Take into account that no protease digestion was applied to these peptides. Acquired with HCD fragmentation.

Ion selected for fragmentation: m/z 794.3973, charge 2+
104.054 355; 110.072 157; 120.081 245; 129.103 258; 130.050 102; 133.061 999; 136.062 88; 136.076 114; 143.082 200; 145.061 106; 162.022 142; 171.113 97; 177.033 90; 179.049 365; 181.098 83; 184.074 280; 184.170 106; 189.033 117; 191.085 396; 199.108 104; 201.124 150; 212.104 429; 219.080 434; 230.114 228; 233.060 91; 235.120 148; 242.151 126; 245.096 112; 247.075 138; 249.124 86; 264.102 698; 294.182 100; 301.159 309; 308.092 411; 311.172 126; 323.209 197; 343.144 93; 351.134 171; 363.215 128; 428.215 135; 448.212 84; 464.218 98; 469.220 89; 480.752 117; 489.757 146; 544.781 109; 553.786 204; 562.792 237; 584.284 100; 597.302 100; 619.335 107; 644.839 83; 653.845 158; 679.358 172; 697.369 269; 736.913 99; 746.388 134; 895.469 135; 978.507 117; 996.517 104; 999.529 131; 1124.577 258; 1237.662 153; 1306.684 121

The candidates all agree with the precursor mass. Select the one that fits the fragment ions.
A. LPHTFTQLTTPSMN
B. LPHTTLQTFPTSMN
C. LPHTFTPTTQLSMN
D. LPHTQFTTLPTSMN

C - LPHTFTPTTQLSMN.

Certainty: confident, 99%
Matched peaks: [(104.054, "immonium M"), (110.072, "immonium H"), (120.081, "immonium F"), (133.061, "y1"), (171.113, "TP-CO internal"), (181.098, "TP-H2O internal"), (191.085, "SM-CO internal"), (199.108, "TP internal"), (201.124, "LS internal"), (212.104, "TQ-H2O internal"), (219.080, "SM internal"), (230.114, "TQ internal"), (235.120, "PH internal"), (242.151, "QL internal"), (247.075, "y2-NH3"), (249.124, "TF internal"), (264.102, "y2"), (351.134, "y3"), (428.215, "PTTQ internal"), (464.218, "y4"), (489.757, "b9-H2O^2"), (553.786, "b10-H2O^2"), (562.792, "b10^2"), (584.284, "PHTFT internal"), (619.335, "b11^2"), (653.845, "b12-H2O^2"), (679.358, "b6-H2O"), (697.369, "b6"), (895.469, "b8"), (978.507, "b9-H2O"), (996.517, "b9"), (1124.577, "b10"), (1237.662, "b11"), (1306.684, "b12-H2O")]